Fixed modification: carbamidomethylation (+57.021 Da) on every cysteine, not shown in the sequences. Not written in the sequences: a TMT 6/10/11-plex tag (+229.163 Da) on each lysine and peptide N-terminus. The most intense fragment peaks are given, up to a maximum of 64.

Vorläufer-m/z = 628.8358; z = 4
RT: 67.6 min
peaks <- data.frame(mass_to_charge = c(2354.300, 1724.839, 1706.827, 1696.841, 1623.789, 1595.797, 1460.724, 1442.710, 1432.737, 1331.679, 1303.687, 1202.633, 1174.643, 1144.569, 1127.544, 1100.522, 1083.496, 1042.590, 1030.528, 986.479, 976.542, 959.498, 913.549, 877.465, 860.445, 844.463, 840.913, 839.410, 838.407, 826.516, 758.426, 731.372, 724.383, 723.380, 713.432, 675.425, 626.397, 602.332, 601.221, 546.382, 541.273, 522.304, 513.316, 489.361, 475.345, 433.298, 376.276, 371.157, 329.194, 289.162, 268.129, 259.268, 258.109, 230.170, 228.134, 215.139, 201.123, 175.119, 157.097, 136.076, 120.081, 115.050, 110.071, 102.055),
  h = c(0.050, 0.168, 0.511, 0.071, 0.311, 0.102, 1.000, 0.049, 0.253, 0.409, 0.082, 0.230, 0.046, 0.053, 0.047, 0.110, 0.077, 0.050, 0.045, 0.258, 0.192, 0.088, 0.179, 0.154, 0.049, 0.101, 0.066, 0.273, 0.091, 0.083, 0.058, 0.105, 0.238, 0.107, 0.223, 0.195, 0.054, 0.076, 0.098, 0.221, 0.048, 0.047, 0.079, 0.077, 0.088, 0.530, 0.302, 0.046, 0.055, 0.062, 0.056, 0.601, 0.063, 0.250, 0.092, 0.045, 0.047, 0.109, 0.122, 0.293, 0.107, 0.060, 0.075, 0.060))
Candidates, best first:
* SFRQEVPEEEYTIELGK, 90%
Modifications: only the fixed ones | Elemental formula: C107[13C]8H180N24[15N]2O36 | Calculated monoisotopic mass: 2511.3263 Da | Error: -4.8 ppm | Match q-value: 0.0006 | From protein: Pyruvate dehydrogenase E1 component subunit beta (pdhB, P21882) | Protein positions: 179-195 | Residues the ladder does not order: S1-V6, P7-E8
Annotated peaks:
mz,ion
376.276,y1+
433.298,y2+
546.382,y3+
675.425,y4+
976.542,b6+
1202.633,b8+
1331.679,b9+
1460.724,b10+
1623.789,b11+
1724.839,b12+
860.445,b5-NH3+
1442.710,b10-H2O+
1706.827,b12-H2O+
1174.643,a8+
1303.687,a9+
1432.737,a10+
1595.797,a11+
1696.841,a12+
215.139,int. TI
258.109,int. QE
102.055,imm E
120.081,imm F
136.076,imm Y
230.170,cleaved tag

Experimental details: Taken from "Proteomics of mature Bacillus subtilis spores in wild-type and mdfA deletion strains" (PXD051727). Species: Bacillus subtilis PY79. The sample: strain: PY79; material: mature spores; extract: high pH reversed-phase peptide fraction; fraction: 2. The protease used was trypsin. The measurements were made on Orbitrap Fusion.